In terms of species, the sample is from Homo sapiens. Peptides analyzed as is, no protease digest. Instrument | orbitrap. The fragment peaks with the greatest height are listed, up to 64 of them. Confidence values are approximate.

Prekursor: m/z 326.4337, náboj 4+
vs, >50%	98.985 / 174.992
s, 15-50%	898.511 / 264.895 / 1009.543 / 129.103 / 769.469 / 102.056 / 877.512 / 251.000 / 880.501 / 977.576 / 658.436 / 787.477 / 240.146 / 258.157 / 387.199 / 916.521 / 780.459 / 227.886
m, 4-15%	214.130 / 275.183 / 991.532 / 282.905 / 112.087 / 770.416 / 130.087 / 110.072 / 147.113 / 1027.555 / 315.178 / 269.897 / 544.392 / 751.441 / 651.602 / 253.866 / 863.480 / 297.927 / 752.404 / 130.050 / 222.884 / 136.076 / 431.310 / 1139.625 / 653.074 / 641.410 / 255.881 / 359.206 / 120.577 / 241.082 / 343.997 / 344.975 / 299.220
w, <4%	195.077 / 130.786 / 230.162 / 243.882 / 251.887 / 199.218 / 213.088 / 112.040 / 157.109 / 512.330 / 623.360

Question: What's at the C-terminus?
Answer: K (lysine).

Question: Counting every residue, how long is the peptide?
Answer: Peptide length = 10 residues.

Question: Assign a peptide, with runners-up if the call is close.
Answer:
* RTEEENLRKK, 99%

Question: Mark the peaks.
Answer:
m/z 102.056: E immonium
m/z 112.087: R-NH3 immonium
m/z 120.577: b2-H2O++
m/z 129.103: y1-H2O+
m/z 130.087: y1-NH3+
m/z 147.113: y1+
m/z 230.162: a2+
m/z 240.146: b2-H2O+
m/z 258.157: b2+
m/z 359.206: a3+
m/z 387.199: b3+
m/z 431.310: y3+
m/z 512.330: int(NLRK)
m/z 544.392: y4+
m/z 641.410: y5-NH3+
m/z 658.436: y5+
m/z 769.469: y6-H2O+
m/z 787.477: y6+
m/z 898.511: y7-H2O+
m/z 916.521: y7+
m/z 1027.555: y8-H2O+

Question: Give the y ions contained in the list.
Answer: y1, y3, y4, y5, y6 and y7.

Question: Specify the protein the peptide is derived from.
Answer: Cellular tumor antigen p53 (TP53, P04637), residues 283 to 292.

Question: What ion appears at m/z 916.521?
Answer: The identity of the m/z 916.521 peak is y7+: the last 7 residues (EENLRKK), charge 1+.

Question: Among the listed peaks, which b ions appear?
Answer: b2 and b3.